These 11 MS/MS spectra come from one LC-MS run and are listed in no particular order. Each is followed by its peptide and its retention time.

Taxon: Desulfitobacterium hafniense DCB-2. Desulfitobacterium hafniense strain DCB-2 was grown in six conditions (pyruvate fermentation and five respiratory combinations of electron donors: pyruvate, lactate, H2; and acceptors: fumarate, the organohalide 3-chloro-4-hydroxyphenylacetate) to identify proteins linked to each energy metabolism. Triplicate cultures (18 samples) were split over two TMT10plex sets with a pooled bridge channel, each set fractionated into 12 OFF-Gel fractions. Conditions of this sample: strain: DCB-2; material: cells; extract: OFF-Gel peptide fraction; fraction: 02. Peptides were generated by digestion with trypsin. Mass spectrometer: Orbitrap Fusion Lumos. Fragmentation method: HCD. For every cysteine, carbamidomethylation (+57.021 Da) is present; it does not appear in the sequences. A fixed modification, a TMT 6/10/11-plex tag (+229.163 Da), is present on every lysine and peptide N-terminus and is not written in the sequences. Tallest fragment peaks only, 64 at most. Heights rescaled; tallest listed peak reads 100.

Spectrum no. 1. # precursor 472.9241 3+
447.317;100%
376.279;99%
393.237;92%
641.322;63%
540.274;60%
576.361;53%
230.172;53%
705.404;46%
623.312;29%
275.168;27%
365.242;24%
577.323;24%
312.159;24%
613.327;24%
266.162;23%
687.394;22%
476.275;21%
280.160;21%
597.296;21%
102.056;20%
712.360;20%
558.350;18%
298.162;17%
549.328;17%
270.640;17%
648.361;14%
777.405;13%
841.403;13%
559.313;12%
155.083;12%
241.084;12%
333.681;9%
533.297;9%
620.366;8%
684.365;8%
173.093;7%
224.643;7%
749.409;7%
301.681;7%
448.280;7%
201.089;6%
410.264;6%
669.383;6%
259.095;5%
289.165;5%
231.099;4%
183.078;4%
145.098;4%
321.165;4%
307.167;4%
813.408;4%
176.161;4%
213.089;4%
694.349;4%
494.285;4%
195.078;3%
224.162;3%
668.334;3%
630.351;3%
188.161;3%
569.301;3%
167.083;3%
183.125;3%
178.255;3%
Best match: YM(ox)TAEEAK
ID confidence: secure
Labelled peaks: y2 (447.317); y1 (376.279); b1 (393.237); b3 (641.322); b2 (540.274); y3 (576.361); intact tag (230.172); y4 (705.404); b3-H2O (623.312); a1 (365.242); b3-CH4SO (577.323); a3 (613.327); y4-H2O (687.394); b2-CH4SO (476.275); E immonium (102.056); b4 (712.360); y3-H2O (558.350); b4-CH4SO (648.361); b5-CH4SO (777.405); b5 (841.403); int(TA-H2O) (155.083); int(EE-H2O) (241.084); a4 (684.365); int(TA) (173.093); int(AE) (201.089); int(EE) (259.095); int(EE-CO) (231.099); int(AE-H2O) (183.078); int(TA-CO) (145.098); a5 (813.408); b4-H2O (694.349); y2^2+ (224.162)
Retention time: 58.8 min

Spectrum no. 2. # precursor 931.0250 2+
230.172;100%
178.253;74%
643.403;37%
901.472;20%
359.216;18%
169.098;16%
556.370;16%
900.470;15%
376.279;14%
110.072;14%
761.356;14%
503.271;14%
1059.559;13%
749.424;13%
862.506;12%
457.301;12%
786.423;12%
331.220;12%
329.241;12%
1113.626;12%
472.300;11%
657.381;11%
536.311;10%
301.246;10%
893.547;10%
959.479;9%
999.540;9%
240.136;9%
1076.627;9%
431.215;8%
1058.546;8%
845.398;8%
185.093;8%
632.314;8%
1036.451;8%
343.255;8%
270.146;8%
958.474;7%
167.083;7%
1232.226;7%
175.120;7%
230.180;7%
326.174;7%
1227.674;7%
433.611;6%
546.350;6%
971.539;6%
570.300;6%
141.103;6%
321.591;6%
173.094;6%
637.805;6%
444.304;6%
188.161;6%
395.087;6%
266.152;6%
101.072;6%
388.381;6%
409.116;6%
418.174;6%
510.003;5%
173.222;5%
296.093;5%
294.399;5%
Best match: ELGQENVLGGVCK
ID confidence: secure
Labelled peaks: intact tag (230.172); b1 (359.216); b6 (900.470); y1 (376.279); y5 (749.424); y6 (862.506); b5 (786.423); a1 (331.220); b2 (472.300); b4 (657.381); y2 (536.311); b7 (999.540); a7 (971.539); a2 (444.304); Q immonium (101.072)
Retention time: 86.3 min

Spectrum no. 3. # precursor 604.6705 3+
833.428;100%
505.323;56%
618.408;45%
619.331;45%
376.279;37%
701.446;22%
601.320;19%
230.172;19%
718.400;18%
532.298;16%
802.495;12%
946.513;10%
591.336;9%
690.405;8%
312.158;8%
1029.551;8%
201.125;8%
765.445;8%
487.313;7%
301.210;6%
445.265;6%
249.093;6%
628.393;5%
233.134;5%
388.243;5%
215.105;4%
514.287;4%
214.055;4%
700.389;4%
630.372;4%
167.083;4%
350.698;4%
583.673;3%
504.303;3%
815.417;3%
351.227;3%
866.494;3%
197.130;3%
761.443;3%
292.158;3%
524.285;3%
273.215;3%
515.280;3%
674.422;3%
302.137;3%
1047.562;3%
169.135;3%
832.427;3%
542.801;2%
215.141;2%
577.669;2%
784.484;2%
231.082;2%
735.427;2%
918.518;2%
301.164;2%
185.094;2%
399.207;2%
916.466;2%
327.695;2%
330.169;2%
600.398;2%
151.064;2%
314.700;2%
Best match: ASGSSVDLTM(ox)LEK
ID confidence: secure
Labelled peaks: b7 (833.428); y2 (505.323); y3 (618.408); b5 (619.331); y1 (376.279); y4-CH4SO (701.446); b5-H2O (601.320); intact tag (230.172); b6 (718.400); b4 (532.298); y5-CH4SO (802.495); b8 (946.513); a5 (591.336); a6 (690.405); int(DLT-H2O) (312.158); b9-H2O (1029.551); y4 (765.445); y2-H2O (487.313); b1 (301.210); b3 (445.265); int(TM(ox)) (249.093); b2 (388.243); int(VD) (215.105); b4-H2O (514.287); b6-H2O (700.389); a4 (504.303); b7-H2O (815.417); y5 (866.494); int(LT-H2O) (197.130); a1 (273.215); int(SVD) (302.137); b9 (1047.562); int(LT) (215.141); int(TM(ox)-H2O) (231.082); a8 (918.518); int(DLT) (330.169); y3-H2O (600.398)
Retention time: 83.7 min

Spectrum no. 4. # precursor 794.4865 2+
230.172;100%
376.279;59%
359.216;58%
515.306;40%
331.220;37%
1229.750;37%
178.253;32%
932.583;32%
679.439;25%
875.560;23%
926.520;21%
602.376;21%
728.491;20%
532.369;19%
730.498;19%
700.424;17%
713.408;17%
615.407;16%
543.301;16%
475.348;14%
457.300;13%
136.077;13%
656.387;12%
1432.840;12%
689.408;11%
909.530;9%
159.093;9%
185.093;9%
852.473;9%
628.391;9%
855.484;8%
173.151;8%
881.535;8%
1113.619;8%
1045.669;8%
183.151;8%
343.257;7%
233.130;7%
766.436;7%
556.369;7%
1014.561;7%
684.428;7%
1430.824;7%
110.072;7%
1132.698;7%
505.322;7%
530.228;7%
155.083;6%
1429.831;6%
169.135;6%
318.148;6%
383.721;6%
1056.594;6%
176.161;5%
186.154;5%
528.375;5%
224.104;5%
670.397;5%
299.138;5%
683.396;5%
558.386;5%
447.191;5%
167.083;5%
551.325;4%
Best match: EPSLGPVFGVK
ID confidence: secure
Labelled peaks: intact tag (230.172); y1 (376.279); b1 (359.216); a3 (515.306); a1 (331.220); y10 (1229.750); y7 (932.583); y4 (679.439); y6 (875.560); y3 (532.369); b5 (713.408); b3 (543.301); y2 (475.348); b4 (656.387); b7 (909.530); int(PS) (185.093); a4 (628.391); a7 (881.535); b9 (1113.619); y8 (1045.669); y9 (1132.698); int(GP) (155.083); b8 (1056.594); int(PS-H2O) (167.083); int(PSLGPV) (551.325)
Retention time: 98.5 min

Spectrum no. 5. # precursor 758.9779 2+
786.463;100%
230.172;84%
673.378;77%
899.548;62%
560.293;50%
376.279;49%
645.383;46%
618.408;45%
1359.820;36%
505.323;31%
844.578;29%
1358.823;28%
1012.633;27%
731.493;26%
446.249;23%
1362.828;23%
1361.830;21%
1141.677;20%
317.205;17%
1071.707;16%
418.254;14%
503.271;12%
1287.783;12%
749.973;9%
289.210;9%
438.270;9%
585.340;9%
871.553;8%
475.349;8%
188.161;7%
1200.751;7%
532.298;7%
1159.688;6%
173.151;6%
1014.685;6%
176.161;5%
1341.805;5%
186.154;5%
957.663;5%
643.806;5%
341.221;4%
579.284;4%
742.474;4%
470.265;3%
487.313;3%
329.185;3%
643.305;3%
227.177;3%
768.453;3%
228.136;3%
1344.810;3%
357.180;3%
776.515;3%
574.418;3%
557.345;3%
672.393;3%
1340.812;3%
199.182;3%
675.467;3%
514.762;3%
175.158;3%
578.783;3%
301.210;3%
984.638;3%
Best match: SEGGILILEK
ID confidence: secure
Labelled peaks: b6 (786.463); intact tag (230.172); b5 (673.378); b7 (899.548); b4 (560.293); y1 (376.279); a5 (645.383); y3 (618.408); y2 (505.323); y5 (844.578); b8 (1012.633); y4 (731.493); b2 (446.249); b9 (1141.677); b1 (317.205); y8 (1071.707); a2 (418.254); b3 (503.271); p-H2O^2+ (749.973); a1 (289.210); a7 (871.553); y9 (1200.751); a4 (532.298); y7 (1014.685); y6 (957.663); int(GGIL) (341.221); y2-H2O (487.313); int(IL) (227.177); b6-H2O (768.453); int(GGI) (228.136); int(EGGI) (357.180); int(IL-CO) (199.182); a8 (984.638)
Retention time: 96.9 min

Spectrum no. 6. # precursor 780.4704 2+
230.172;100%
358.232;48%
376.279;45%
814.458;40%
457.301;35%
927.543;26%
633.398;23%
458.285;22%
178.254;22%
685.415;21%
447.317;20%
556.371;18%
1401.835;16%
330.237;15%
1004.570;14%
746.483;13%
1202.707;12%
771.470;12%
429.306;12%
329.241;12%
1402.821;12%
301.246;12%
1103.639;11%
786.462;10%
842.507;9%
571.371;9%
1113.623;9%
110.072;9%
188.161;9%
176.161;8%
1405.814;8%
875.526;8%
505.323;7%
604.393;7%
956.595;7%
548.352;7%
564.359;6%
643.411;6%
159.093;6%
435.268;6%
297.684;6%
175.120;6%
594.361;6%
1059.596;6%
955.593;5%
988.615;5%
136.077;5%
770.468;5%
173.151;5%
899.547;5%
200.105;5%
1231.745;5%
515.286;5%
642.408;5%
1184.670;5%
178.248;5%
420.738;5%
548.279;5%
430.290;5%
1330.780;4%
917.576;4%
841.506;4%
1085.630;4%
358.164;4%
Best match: QVVEELWAK
ID confidence: secure
Labelled peaks: intact tag (230.172); b1 (358.232); y1 (376.279); b5 (814.458); b2 (457.301); b6 (927.543); y3 (633.398); b4 (685.415); y2 (447.317); b3 (556.371); a1 (330.237); y6 (1004.570); y4 (746.483); y8 (1202.707); p-H2O^2+ (771.470); a2 (429.306); y7 (1103.639); a5 (786.462); b7 (1113.623); y5 (875.526); W immonium (159.093); a6 (899.547); b8 (1184.670); y2-NH3 (430.290); y7-H2O (1085.630); int(VEE) (358.164)
Likely interfering peptide: VEIAQALVEK [z=2] - b2 (458.285); y2 (505.323); b3 (571.371); y3 (604.393); b4 (642.408); b5 (770.468); b6 (841.506)
Retention time: 98.7 min

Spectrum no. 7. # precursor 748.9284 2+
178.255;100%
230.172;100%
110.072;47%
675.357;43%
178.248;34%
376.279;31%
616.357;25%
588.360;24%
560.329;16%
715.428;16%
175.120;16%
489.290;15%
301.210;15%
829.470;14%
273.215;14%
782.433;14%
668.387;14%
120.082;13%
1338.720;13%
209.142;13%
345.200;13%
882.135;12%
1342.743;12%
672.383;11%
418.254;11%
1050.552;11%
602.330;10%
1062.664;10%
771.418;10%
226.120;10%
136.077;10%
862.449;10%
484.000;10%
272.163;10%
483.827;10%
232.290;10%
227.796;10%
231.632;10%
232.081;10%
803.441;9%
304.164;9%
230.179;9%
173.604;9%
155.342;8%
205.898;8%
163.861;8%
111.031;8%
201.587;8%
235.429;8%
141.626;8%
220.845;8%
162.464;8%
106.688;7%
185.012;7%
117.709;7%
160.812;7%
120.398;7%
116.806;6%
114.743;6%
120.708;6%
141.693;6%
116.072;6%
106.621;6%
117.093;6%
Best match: DTGLVNYEK
ID confidence: secure
Labelled peaks: intact tag (230.172); y1 (376.279); b4 (616.357); a4 (588.360); b5 (715.428); b6 (829.470); y4 (782.433); y3 (668.387); b1 (345.200); a2 (418.254); Y immonium (136.077)
Retention time: 74.9 min

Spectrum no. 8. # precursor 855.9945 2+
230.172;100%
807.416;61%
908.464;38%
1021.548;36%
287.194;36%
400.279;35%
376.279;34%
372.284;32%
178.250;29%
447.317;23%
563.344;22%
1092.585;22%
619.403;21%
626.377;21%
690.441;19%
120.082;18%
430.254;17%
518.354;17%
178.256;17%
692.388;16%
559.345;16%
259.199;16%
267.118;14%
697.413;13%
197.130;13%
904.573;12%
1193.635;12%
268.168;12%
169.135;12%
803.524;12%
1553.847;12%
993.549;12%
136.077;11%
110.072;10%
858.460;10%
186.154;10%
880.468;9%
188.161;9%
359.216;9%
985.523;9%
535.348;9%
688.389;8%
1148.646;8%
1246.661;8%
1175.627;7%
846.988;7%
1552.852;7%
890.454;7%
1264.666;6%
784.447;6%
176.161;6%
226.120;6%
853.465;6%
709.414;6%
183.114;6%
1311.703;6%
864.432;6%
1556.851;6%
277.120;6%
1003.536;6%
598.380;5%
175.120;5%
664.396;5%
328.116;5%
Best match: GIYEDTLATAAK
ID confidence: secure
Labelled peaks: intact tag (230.172); b5 (807.416); b6 (908.464); b7 (1021.548); b1 (287.194); b2 (400.279); y1 (376.279); a2 (372.284); y2 (447.317); b3 (563.344); b8 (1092.585); y4 (619.403); y5 (690.441); y3 (518.354); b4 (692.388); a1 (259.199); y7 (904.573); b9 (1193.635); y6 (803.524); a7 (993.549); Y immonium (136.077); a6 (880.468); a3 (535.348); y9 (1148.646); b10-H2O (1246.661); b9-H2O (1175.627); p-H2O^2+ (846.988); b6-H2O (890.454); b10 (1264.666); y10 (1311.703); b7-H2O (1003.536); a4 (664.396)
Retention time: 85.3 min

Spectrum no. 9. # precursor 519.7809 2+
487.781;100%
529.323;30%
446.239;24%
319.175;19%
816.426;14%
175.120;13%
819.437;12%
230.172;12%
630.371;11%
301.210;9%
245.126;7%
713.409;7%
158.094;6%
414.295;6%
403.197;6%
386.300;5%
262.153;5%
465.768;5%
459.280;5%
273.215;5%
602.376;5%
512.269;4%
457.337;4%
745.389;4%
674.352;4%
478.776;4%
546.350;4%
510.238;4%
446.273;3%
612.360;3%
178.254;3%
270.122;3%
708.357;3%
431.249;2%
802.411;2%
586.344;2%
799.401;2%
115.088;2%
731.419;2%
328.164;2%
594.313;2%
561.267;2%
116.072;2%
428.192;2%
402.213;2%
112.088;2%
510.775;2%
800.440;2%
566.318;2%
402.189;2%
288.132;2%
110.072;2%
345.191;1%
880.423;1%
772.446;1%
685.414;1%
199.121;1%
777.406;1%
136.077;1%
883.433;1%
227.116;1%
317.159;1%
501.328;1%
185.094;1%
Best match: ALDTM(ox)SR
ID confidence: secure
Labelled peaks: p-CH4SO^2+ (487.781); b3 (529.323); y4-CH4SO (446.239); y1 (175.120); intact tag (230.172); b4 (630.371); b1 (301.210); y2-NH3 (245.126); b5-CH4SO (713.409); y1-NH3 (158.094); b2 (414.295); a2 (386.300); y2 (262.153); a1 (273.215); a4 (602.376); y6-CH4SO (674.352); y4 (510.238); b4-H2O (612.360); y5-CH4SO (561.267); R-NH3 immonium (112.088); p-H2O^2+ (510.775); b6-CH4SO (800.440); y3-CH4SO (345.191); b5 (777.406); a3 (501.328)
Retention time: 49.5 min

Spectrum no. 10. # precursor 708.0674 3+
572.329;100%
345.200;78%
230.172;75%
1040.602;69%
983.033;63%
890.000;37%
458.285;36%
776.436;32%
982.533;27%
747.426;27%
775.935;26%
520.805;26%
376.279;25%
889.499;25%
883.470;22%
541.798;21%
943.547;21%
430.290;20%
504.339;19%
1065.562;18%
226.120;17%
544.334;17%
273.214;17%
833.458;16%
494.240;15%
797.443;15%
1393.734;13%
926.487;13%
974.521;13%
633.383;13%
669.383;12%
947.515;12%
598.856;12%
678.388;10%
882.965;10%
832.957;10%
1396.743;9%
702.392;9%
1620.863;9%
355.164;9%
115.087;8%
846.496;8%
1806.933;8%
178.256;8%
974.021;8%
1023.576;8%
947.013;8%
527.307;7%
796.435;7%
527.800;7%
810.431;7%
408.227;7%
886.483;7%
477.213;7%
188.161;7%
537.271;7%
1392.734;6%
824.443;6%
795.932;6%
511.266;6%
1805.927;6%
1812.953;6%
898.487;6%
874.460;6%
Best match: DLNPQERPPVNEQK
ID confidence: secure
Labelled peaks: b3 (572.329); b1 (345.200); intact tag (230.172); y7 (1040.602); y13^2+ isotope (890.000); b2 (458.285); y11^2+ isotope (776.436); y4 (747.426); y11^2+ (775.935); y7^2+ (520.805); y1 (376.279); y13^2+ (889.499); b7^2+ (541.798); y6 (943.547); a2 (430.290); y2 (504.339); b7-NH3 (1065.562); int(PQ) (226.120); a3 (544.334); y12^2+ isotope (833.458); b5 (797.443); b6 (926.487); y3 (633.383); b4 (669.383); y8^2+ (598.856); y12^2+ (832.957); p-NH3^3+ (702.392); int(PQE) (355.164); y5 (846.496); y7-NH3 (1023.576); int(PPVN) (408.227); int(PPVNE) (537.271); y12-NH3^2+ (824.443); int(PQER) (511.266); a6 (898.487)
Retention time: 64.6 min

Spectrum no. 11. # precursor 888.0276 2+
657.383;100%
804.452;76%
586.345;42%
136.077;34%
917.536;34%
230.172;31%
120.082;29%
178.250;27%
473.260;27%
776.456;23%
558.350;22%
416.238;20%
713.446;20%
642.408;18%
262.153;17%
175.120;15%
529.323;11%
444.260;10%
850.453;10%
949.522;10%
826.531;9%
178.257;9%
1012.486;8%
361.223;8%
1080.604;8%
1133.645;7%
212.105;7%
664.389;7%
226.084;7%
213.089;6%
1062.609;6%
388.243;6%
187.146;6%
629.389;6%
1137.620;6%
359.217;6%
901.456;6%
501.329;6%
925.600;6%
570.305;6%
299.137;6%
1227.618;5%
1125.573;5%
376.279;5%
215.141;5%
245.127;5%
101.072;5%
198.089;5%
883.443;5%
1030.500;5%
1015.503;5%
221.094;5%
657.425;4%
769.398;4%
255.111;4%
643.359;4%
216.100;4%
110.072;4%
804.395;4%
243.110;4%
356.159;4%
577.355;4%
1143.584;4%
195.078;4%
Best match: GEILAIVGESGSGK
ID confidence: secure
Labelled peaks: intact tag (230.172); b2 (416.238); b5 (713.446); b4 (642.408); b3 (529.323); y7 (850.453); y8 (949.522); b6 (826.531); y10 (1133.645); y5 (664.389); y9 (1062.609); a2 (388.243); a3 (501.329); b7 (925.600); y1 (376.279); y4 (577.355)
Retention time: 98.8 min